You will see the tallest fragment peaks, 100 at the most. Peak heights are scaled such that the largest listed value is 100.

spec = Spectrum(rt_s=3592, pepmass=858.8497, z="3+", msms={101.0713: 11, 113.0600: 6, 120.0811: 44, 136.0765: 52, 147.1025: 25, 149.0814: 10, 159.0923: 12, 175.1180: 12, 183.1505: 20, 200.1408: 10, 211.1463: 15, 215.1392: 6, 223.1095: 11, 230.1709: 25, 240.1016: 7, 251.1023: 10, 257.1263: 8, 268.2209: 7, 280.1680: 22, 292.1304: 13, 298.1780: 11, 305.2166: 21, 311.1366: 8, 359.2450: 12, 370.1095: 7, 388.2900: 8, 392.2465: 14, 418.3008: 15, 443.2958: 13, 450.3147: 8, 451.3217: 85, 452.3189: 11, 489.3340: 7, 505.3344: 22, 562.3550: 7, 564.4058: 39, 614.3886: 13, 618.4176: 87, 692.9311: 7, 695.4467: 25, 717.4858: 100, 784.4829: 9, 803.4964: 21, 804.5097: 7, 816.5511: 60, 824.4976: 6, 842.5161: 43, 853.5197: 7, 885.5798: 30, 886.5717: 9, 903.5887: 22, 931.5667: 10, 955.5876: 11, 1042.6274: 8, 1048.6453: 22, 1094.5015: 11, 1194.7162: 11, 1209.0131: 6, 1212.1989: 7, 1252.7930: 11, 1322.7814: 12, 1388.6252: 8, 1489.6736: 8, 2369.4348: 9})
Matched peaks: 451.3217 y1 +K[TMTpro] | 564.4058 y2 +L | 695.4467 y3 +M | 842.5161 y4 +F | 955.5876 y5 +I | 1042.6274 y6 +S | 392.2465 b1 +[TMTpro]-S | 505.3344 b2 +L | 618.4176 b3 +L | 717.4858 b4 +V | 816.5511 b5 +V | 903.5887 b6 +S | 1194.7162 b8 +YQ | 1322.7814 b9 +Q | 885.5798 b6-18 | 1048.6453 b7-18 | 183.1505 PL-28 internal | 211.1463 PL internal | 223.1095 SY-28 internal | 251.1023 SY internal | 257.1263 QQ internal | 280.1680 PLS-18 internal | 292.1304 YQ internal | 298.1780 PLS internal | 101.0713 imm(Q) | 120.0811 imm(F) | 136.0765 imm(Y) | 305.2166 cleaved tag
Peptide call: [TMTpro]-SLLVVSYQQPLSIFMLK[TMTpro] (99%)
Intensity explained: 69%; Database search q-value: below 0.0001; Precursor neutral mass: 2573.527 Da

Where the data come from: The sample derives from Mus musculus. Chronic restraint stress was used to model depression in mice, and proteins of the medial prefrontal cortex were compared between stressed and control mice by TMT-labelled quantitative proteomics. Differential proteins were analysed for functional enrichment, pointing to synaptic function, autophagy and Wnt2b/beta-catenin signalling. Cleavage enzyme: trypsin. Instrument used: Orbitrap Fusion Lumos.